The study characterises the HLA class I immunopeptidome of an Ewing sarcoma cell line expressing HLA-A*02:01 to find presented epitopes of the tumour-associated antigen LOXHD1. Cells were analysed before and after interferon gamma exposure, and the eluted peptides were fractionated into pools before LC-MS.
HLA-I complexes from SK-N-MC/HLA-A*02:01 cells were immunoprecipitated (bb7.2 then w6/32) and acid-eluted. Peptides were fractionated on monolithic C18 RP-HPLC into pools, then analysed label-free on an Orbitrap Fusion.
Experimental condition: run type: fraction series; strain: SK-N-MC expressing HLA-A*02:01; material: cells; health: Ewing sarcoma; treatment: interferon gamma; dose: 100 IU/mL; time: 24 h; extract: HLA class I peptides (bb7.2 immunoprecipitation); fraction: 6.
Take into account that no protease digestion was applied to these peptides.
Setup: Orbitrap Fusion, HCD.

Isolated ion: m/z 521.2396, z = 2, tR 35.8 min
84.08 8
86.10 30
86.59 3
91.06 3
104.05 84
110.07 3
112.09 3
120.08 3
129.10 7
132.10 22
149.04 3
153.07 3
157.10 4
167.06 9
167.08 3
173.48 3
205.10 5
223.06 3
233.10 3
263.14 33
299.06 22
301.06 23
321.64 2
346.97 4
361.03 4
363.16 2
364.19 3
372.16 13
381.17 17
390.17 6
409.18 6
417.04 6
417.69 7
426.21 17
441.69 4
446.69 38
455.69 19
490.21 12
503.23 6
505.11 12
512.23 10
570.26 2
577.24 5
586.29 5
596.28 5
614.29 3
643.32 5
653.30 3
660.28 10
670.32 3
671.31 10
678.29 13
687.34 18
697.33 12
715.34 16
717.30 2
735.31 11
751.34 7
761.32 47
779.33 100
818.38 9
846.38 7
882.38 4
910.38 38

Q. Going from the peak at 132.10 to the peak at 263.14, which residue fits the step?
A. Measured gap 131.04 versus residue mass 131.04: a match to methionine (M).

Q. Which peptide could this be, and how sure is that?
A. RM(+15.99)ADSTTML
Match confidence: 0.99

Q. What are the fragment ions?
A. {"779.33": "b7", "104.05": "Imm-M", "761.32": "b7-H2O", "446.69": "b8-H2O++", "910.38": "b8", "263.14": "y2", "86.10": "Imm-L/I", "132.10": "y1", "455.69": "b8++", "426.21": "b4-CH4SO", "381.17": "b7-H2O++", "715.34": "b7-CH4SO", "678.29": "b6", "490.21": "b4", "512.23": "precursor-H2O++", "660.28": "b6-H2O", "846.38": "b8-CH4SO", "751.34": "a7", "390.17": "b7++", "577.24": "b5", "205.10": "internal-TM-CO", "882.38": "a8", "233.10": "internal-TM", "614.29": "b6-CH4SO", "364.19": "y3", "112.09": "Imm-R-NH3"}

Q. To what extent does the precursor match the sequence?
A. From the calculated m/z, 521.2388, an error of +1.5 ppm follows.